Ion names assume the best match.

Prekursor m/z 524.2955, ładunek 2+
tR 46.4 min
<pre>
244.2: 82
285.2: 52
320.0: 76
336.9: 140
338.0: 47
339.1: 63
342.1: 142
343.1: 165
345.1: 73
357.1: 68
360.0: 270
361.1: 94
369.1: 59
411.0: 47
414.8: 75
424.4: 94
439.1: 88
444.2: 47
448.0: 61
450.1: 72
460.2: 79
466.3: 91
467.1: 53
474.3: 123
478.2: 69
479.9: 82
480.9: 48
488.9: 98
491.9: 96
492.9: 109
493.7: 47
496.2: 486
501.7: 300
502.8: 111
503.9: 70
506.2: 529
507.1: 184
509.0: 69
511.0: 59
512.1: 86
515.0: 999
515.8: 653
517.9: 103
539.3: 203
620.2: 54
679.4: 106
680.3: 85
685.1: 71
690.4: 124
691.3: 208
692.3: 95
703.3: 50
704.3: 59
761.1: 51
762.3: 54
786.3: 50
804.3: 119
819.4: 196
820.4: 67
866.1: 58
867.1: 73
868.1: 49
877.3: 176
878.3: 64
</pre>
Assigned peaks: 244.2 -> y2 | 345.1 -> y3 | 491.9 -> y4 | 620.2 -> y5 | 691.3 -> y6 | 877.3 -> y8 | 439.1 -> y8²⁺ | 357.1 -> b4 | 703.3 -> b7 | 804.3 -> b8 | 339.1 -> b4-H2O | 539.3 -> b6-NH3 | 685.1 -> b7-H2O | 786.3 -> b8-H2O | 515.0 -> precursor-H2O²⁺ | 692.3 -> y6 13C | 878.3 -> y8 13C
Candidates, best first:
  VASVAQFTPK	0.99
PTMs: none
Elemental formula: C48H78N12O14
Monoisotopic mass: 1046.5760 Da
Explained intensity: 31%
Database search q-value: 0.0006
Protein match: Uncharacterized protein YhiI (yhiI, P37626)

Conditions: The sample derives from Escherichia coli. Sample details: method: C18 nanoLC, Orbitrap Fusion Lumos, positive mode, DDA CID. Proteins were cut into peptides with trypsin. Dissociation method: CID. MS2 resolution: low (0.5 m/z tolerance).